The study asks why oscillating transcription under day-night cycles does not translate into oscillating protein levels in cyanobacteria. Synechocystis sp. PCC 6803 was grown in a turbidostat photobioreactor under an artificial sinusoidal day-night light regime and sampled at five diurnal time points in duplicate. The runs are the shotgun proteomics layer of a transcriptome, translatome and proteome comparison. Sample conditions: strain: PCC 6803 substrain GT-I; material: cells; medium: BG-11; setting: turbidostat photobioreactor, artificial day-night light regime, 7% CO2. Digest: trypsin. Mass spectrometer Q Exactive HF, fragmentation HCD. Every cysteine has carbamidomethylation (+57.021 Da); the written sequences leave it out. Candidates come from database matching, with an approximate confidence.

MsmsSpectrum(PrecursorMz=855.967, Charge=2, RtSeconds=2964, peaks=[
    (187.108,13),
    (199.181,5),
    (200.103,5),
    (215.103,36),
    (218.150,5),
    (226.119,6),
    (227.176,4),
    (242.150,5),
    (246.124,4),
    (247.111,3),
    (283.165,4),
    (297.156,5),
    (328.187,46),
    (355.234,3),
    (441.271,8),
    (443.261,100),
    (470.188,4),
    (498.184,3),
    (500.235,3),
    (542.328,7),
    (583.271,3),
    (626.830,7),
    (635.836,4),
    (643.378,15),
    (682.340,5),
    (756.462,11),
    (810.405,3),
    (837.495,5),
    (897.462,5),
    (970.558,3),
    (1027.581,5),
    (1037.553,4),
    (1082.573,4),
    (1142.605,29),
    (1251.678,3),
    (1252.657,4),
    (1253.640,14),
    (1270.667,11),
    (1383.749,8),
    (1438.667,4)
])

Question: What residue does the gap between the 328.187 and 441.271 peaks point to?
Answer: The residue matching the gap of 113.084 is leucine or isoleucine (L/I), residue mass 113.084.

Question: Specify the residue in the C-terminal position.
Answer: K, lysine.

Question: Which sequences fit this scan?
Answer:
  DVILQN[Deamidated]GDVITVPQAK (high)

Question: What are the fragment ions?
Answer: [(218.15, "y2"), (443.26, "y4"), (542.33, "y5"), (643.38, "y6"), (756.46, "y7"), (970.56, "y9"), (1027.58, "y10"), (1142.61, "y11"), (1270.67, "y12"), (635.84, "y12++"), (1383.75, "y13"), (215.10, "b2"), (328.19, "b3"), (441.27, "b4"), (1252.66, "y12-H2O"), (1253.64, "y12-NH3"), (626.83, "y12-H2O++"), (187.11, "a2"), (199.18, "internal-IL-CO"), (200.10, "internal-QA"), (226.12, "internal-PQ"), (227.18, "internal-IL"), (242.15, "internal-LQ"), (297.16, "internal-PQA"), (355.23, "internal-ILQ")]

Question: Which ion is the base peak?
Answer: m/z 443.261, ion y4, the last 4 residues (PQAK), charge 1+.

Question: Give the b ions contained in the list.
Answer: b2, b3 and b4.